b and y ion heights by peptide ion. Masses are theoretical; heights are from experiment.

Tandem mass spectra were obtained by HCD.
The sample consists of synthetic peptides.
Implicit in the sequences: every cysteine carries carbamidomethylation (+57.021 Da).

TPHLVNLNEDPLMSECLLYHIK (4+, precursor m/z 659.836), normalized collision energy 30
147.113 / 95 y1
199.108 / 37 b2
260.197 / 71 y2
331.685 / 77 b6 2+
336.167 / 44 b3
388.227 / 71 b7 2+
397.256 / 179 y3
445.248 / 49 b8 2+
449.251 / 85 b4
473.763 / 32 y7 2+
501.928 / 192 y12 3+
509.769 / 64 b9 2+
548.319 / 158 b5
560.319 / 221 y4
567.283 / 33 b10 2+
581.800 / 80 y9 2+
615.809 / 42 b11 2+
647.320 / 191 y10 2+
662.362 / 395 b6
673.403 / 173 y5
703.862 / 92 y11 2+
752.389 / 1000 y12 2+
775.446 / 213 b7
786.487 / 74 y6
809.902 / 147 y13 2+
874.423 / 116 y14 2+
889.489 / 97 b8
931.445 / 73 y15 2+
946.518 / 114 y7
1075.560 / 71 y8
1162.593 / 263 y9
1293.633 / 164 y10

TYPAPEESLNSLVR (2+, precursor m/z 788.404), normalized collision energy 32
175.119 / 339 y1
265.118 / 139 b2
362.171 / 43 b3
572.304 / 1000 y10 2+
588.346 / 89 y5
607.822 / 109 y11 2+
656.349 / 198 y12 2+
917.505 / 218 y8
1046.548 / 145 y9
1143.600 / 577 y10
1214.638 / 134 y11
1311.690 / 216 y12

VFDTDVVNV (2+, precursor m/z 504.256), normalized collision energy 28
118.086 / 641 y1
232.129 / 868 y2
247.144 / 223 b2
362.171 / 124 b3
578.246 / 926 b5
677.314 / 1000 b6
776.383 / 241 b7

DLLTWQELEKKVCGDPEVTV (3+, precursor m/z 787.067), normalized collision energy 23
118.086 / 150 y1
219.134 / 733 y2
229.118 / 96 b2
318.202 / 56 y3
342.202 / 56 b3
544.298 / 35 y5
908.451 / 288 b15 2+
1009.499 / 71 y17 2+
1021.499 / 604 b17 2+
1066.041 / 83 y18 2+
1071.033 / 1000 b18 2+
1121.557 / 189 b19 2+

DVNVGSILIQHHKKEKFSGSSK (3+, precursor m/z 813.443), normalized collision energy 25
147.113 / 18 y1
215.103 / 139 b2
329.146 / 476 b3
378.198 / 11 y4
428.214 / 128 b4
465.230 / 17 y5
485.235 / 26 b5
563.317 / 12 y10 2+
572.267 / 16 b6
612.299 / 17 y6
631.846 / 31 y11 2+
685.352 / 12 b7
700.376 / 44 y12 2+
721.399 / 19 b13 2+
740.394 / 22 y7
764.405 / 46 y13 2+
798.436 / 18 b8
820.947 / 120 y14 2+
869.436 / 12 y8
877.489 / 188 y15 2+
914.015 / 9 b16 2+
934.031 / 122 y16 2+
977.547 / 152 y17 2+
997.531 / 75 y9
1006.058 / 1000 y18 2+
1055.592 / 167 y19 2+
1112.614 / 203 y20 2+
1125.626 / 9 y10

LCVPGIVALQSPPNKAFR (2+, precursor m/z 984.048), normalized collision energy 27
175.119 / 37 y1
274.122 / 180 b2
322.187 / 17 y2
373.190 / 85 b3
393.224 / 28 y3
527.265 / 16 b5
640.349 / 85 b6
664.378 / 27 y12 2+
720.920 / 14 y13 2+
739.417 / 39 b7
749.430 / 14 y14 2+
797.957 / 1000 y15 2+
810.454 / 35 b8
829.468 / 218 y7
847.491 / 178 y16 2+
916.500 / 147 y8
923.538 / 25 b9
927.506 / 26 y17 2+
1044.558 / 132 y9
1051.597 / 28 b10
1138.629 / 33 b11
1157.643 / 98 y10
1228.680 / 146 y11
1327.748 / 160 y12
1440.832 / 11 y13
1497.854 / 26 y14
1594.906 / 245 y15
1645.909 / 11 b16
1693.975 / 26 y16

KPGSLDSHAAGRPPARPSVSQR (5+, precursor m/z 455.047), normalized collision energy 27
175.119 / 107 y1
226.155 / 96 b2
390.210 / 145 y3
460.260 / 268 y13 3+
483.939 / 944 y14 3+
529.626 / 255 y15 3+
547.807 / 246 y10 2+
558.636 / 221 y16 3+
596.979 / 296 y17 3+
598.320 / 447 b6
634.673 / 161 y18 3+
663.684 / 378 y19 3+
682.691 / 1000 y20 3+

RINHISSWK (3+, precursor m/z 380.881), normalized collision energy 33
147.113 / 849 y1
261.151 / 255 b4 2+
270.192 / 88 b2
317.693 / 64 b5 2+
333.192 / 333 y2
361.209 / 150 b6 2+
379.203 / 25 y6 2+
384.235 / 753 b3
404.725 / 66 b7 2+
420.224 / 111 y3
436.225 / 41 y7 2+
507.256 / 350 y4
521.294 / 1000 b4
620.340 / 85 y5
634.378 / 33 b5

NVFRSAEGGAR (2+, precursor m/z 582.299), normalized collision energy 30
175.119 / 774 y1
214.119 / 435 b2
360.199 / 1000 y4
361.187 / 72 b3
475.744 / 121 y9 2+
517.288 / 156 b4
560.279 / 152 y6
647.311 / 626 y7
675.357 / 92 b6
804.400 / 770 b7
918.443 / 127 b9
989.480 / 436 b10

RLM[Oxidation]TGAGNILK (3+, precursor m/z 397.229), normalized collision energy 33
147.113 / 1000 y1
209.118 / 350 b3 2+
244.166 / 91 y4 2+
260.197 / 433 y2
270.192 / 673 b2
308.195 / 56 y6 2+
387.229 / 62 y8 2+
417.228 / 371 b3
487.324 / 48 y4
518.276 / 92 b4
544.345 / 373 y5
575.297 / 249 b5
615.382 / 248 y6
672.404 / 205 y7
703.356 / 68 b7
773.452 / 90 y8

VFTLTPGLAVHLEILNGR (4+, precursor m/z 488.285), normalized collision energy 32
175.119 / 371 y1
232.140 / 112 y2
247.144 / 83 b2
346.183 / 720 y3
348.192 / 108 b3
407.743 / 32 y7 2+
459.267 / 525 y4
461.276 / 146 b4
463.605 / 924 y13 3+
476.272 / 1000 y8 2+
497.288 / 39 y14 3+
525.806 / 302 y9 2+
561.325 / 878 y10 2+
562.324 / 341 b5
572.352 / 510 y5
617.867 / 351 y11 2+
646.378 / 989 y12 2+
694.904 / 978 y13 2+
701.394 / 961 y6
746.432 / 32 b14 2+
814.478 / 963 y7
951.537 / 675 y8
1050.605 / 112 y9
1121.643 / 78 y10

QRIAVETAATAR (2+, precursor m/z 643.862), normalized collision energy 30
175.119 / 953 y1
246.156 / 79 y2
285.167 / 444 b2
398.251 / 79 b3
435.246 / 127 b8 2+
489.278 / 111 y5
521.288 / 104 b10 2+
590.326 / 577 y6
697.399 / 414 b6
719.368 / 401 y7
818.437 / 337 y8
869.484 / 263 b8
889.474 / 493 y9
940.521 / 334 b9
1002.558 / 1000 y10
1041.569 / 285 b10
1112.606 / 368 b11